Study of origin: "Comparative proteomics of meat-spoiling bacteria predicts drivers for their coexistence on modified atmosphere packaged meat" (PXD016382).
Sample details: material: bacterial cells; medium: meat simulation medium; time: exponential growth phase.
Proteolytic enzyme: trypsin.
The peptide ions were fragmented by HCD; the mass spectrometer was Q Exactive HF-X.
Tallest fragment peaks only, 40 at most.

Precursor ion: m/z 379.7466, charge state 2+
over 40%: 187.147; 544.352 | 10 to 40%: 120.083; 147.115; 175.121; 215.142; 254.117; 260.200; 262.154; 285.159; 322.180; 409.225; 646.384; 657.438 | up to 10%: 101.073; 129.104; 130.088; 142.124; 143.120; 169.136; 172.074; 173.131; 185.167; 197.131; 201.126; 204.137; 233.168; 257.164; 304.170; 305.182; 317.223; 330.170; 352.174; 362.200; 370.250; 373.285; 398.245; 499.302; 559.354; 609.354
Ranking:
1) TLGNILK (99%)
Modifications: none
Formula: C34H63N9O10
Explained intensity: 54%
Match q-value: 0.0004
Protein: PucR family transcriptional regulator ligand-binding domain-containing protein (KII88_07620, A0AB35G0S5)
Position in protein: 446-452
Measured neutral mass: 757.479 Da
Order not fixed by the main ion series: G3-N4
Annotated peaks: [(187.15, "a2"), (544.35, "y5"), (285.16, "int LGN"), (260.20, "y2"), (215.14, "b2"), (657.44, "y6"), (147.12, "y1"), (129.10, "y1-H2O"), (172.07, "int GN"), (398.25, "int LGNI"), (130.09, "y1-NH3"), (197.13, "b2-H2O"), (373.29, "y3")]